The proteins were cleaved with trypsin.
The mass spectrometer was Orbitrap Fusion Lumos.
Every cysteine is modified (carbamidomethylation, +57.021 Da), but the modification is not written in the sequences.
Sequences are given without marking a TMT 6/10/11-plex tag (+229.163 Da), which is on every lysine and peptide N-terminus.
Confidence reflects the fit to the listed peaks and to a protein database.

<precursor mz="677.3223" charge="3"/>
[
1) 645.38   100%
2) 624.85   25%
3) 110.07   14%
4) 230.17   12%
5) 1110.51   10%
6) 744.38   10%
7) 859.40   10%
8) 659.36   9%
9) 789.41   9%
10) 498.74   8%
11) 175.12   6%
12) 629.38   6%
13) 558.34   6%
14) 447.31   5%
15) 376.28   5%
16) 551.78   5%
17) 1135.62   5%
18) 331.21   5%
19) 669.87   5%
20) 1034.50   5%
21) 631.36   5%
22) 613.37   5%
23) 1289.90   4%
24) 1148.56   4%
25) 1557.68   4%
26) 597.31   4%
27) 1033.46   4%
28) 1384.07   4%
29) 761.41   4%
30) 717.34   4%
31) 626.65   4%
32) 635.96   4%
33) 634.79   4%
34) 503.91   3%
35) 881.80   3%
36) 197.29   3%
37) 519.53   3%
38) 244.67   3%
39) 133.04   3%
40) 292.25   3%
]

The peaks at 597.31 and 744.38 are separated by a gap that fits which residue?
That is a gap of 147.07, so it matches phenylalanine (F) (residue mass 147.07).

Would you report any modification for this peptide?
Negative.

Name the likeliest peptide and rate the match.
  LSQACMGGHDFHEGVR, probability 99%

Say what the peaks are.
| m/z | ion |
|---|---|
| 175.12 | y1 |
| 331.21 | y3 |
| 597.31 | y5 |
| 744.38 | y6 |
| 859.40 | y7 |
| 498.74 | y8++ |
| 1110.51 | y10 |
| 558.34 | b3 |
| 629.38 | b4 |
| 789.41 | b5 |
| 1034.50 | b8 |
| 634.79 | b10-H2O++ |
| 761.41 | a5 |
| 110.07 | Imm-H |
| 133.04 | Imm-C(cam) |
| 230.17 | intact tag |

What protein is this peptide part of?
3-hydroxyisobutyryl-CoA hydrolase (HIBCH, A0ABI7ZCK7), residues 364 to 379.